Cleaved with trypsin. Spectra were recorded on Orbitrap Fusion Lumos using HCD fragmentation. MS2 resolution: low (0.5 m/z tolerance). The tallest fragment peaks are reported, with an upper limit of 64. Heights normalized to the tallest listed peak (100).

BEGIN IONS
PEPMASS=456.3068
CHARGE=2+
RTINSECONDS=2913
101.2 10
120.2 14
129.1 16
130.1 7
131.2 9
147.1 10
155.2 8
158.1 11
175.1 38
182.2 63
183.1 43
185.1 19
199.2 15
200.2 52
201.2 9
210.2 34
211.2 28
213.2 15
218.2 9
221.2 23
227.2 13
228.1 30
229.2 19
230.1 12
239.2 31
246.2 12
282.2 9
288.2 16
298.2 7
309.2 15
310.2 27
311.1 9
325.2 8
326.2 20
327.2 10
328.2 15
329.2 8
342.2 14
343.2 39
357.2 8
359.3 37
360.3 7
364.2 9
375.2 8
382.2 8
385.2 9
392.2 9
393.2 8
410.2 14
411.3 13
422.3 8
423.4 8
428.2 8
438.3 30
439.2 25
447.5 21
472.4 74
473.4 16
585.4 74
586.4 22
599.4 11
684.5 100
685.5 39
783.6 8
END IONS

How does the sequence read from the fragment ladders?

A precursor at m/z 456.3068 with charge 2+ means a neutral mass of 910.599 Da.

y series from the C-terminal end, starting value H2O + H+ (19.018):
y1 175.1: +156.1 = R
y2 246.2: +71.1 = A
y3 359.3: +113.1 = L/I
y4 472.4: +113.1 = L/I
y5 585.4: +113.0 = L/I
y6 684.5: +99.1 = V
y7 783.6: +99.1 = V
Delta mass, final y ion to intact peptide (MH+): 128.0 = K/Q

b ladder (N-terminus first), start = proton (1.007):
b2 228.1: +227.1 = tentatively A + R, or K/Q + V, or L/I + N, order unknown
b3 327.2: +99.1 = V

It matches QVVIILAR, which is 910.596 Da by calculation. The masses do not tell L from I or K from Q, so that choice is not read from the ladders.

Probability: 0.99
Interpreted peaks: y6 = 684.5, y5 = 585.4, y4 = 472.4, a2 = 200.2, y6 iso1 = 685.5, y6²⁺ = 343.2, y1 = 175.1, y3 = 359.3, b2-H2O = 210.2, b2 = 228.1, b3-NH3 = 310.2, y5 iso1 = 586.4, precursor-H2O²⁺ = 447.5, y4 iso1 = 473.4, b3-H2O = 309.2, y3-NH3 = 342.2, y2 = 246.2, y1-NH3 = 158.1, a1 = 101.2, b3 = 327.2, b4-H2O = 422.3, y7 = 783.6, y3 iso1 = 360.3